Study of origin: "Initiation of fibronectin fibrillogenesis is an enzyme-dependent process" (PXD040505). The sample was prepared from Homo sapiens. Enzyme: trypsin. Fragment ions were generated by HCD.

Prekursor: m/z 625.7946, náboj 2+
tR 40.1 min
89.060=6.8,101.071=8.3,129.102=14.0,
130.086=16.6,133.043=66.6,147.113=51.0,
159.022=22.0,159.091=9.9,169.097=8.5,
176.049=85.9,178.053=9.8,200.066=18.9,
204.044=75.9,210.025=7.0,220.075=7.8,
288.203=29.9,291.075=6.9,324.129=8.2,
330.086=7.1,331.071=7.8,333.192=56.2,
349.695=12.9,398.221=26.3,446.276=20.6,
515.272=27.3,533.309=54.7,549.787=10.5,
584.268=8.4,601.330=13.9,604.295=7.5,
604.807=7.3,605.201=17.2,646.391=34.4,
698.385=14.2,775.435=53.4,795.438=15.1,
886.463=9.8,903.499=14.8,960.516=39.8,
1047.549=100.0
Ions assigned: 1047.549 = y9, 176.049 = a1, 204.044 = b1, 133.043 = imm(C(cam)), 333.192 = y2, 533.309 = y4, 775.435 = y6, 147.113 = y1, 960.516 = y8, 646.391 = y5, 515.272 = y9-H2O 2+, 446.276 = y3, 605.201 = b5, 130.086 = y1-NH3, 903.499 = y7, 129.102 = y1-H2O, 159.091 = imm(W), 886.463 = y7-NH3, 101.071 = imm(Q), 330.086 = b3-H2O, 291.075 = b2
Possible identities:
1) [+43.0058]-C[+57.0215]SGQELSLWK | probable
Formula: C53H83N15O18S
Precursor error: -1.2 ppm
Explained intensity: 76%
Bond coverage: 9 of 9
Residues the ladder does not order: none